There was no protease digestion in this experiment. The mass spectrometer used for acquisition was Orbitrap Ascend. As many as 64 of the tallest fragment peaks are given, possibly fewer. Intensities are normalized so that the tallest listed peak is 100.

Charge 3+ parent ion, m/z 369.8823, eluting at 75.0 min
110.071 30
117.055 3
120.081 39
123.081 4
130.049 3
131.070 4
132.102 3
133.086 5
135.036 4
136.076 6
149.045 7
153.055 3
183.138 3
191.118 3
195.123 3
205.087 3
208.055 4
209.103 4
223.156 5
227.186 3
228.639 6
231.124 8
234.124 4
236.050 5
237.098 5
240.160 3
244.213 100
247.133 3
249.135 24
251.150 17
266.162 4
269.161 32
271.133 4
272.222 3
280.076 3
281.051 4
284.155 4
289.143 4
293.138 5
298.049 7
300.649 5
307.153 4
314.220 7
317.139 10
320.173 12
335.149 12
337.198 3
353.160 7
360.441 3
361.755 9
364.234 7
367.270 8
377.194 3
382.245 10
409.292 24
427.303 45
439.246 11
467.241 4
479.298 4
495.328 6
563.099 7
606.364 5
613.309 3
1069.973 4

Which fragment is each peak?
- 132.102: y1
- 269.161: y2
- 382.245: y3
- 495.328: y4
- 266.162: b2
- 337.198: b3
- 613.309: b5
- 251.150: y2-H2O
- 364.234: y3-H2O
- 606.364: y5-H2O
- 249.135: b2-NH3
- 320.173: b3-NH3
- 467.241: b4-NH3
- 234.124: b4-NH3^2
- 110.071: imm. H
- 120.081: imm. F

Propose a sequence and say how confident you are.
KHAFEIIHL (99%)

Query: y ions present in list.
y1, y2, y3 and y4.

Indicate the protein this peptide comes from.
Small ribosomal subunit protein uS7 (RPS5, P46782), residues 94 to 102.

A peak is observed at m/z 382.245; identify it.
m/z 382.245 is due to y3, that is, the last 3 residues (IHL), charge 1+.

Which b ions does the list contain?
b2, b3 and b5.